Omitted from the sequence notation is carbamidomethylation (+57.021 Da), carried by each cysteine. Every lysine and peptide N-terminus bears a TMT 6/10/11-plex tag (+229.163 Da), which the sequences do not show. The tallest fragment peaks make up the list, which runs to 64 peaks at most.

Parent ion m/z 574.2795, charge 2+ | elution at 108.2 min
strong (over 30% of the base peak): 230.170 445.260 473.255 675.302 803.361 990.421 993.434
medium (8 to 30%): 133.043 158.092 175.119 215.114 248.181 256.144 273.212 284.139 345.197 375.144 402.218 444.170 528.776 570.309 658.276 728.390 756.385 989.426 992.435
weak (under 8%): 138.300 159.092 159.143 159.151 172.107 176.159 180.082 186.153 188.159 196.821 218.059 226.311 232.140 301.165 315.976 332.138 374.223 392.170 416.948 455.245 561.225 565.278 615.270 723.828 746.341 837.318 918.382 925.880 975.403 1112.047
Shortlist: {"DGAPWCGR": "99%"}
Chemical formula: C46[13C]4H75N14[15N]O14S | Calculated mass: 1146.5443 Da | Error: +0.1 ppm | Explained intensity: 74% | Backbone bonds with an ion: 7 of 7 | Precursor neutral mass: 1146.544 Da
Peak assignments: 473.255 = b3, 803.361 = y7, 445.260 = a3, 230.170 = whole tag, 675.302 = y5, 756.385 = b5, 345.197 = b1, 175.119 = y1, 728.390 = a5, 402.218 = b2, 375.144 = y3-17, 284.139 = PW internal, 570.309 = b4, 133.043 = immonium C(cam), 158.092 = y1-17, 256.144 = PW-28 internal, 658.276 = y5-17, 215.114 = y2-17, 444.170 = PWC internal, 232.140 = y2, 218.059 = CG internal, 561.225 = y4-17, 159.092 = immonium W, 746.341 = y6, 392.170 = y3, 565.278 = precursor-18^2+, 374.223 = a2, 455.245 = b3-18

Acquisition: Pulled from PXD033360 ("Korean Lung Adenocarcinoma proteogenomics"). Organism: Homo sapiens. Recorded for this sample: material: lung tissue; clinical group: never-smoker lung adenocarcinoma without EGFR or ALK alteration; extract: tryptic peptides, high-pH reversed-phase fraction, global proteome; fraction: 8. Digestion: trypsin. The measurements used Q Exactive as the mass spectrometer and HCD for fragmentation.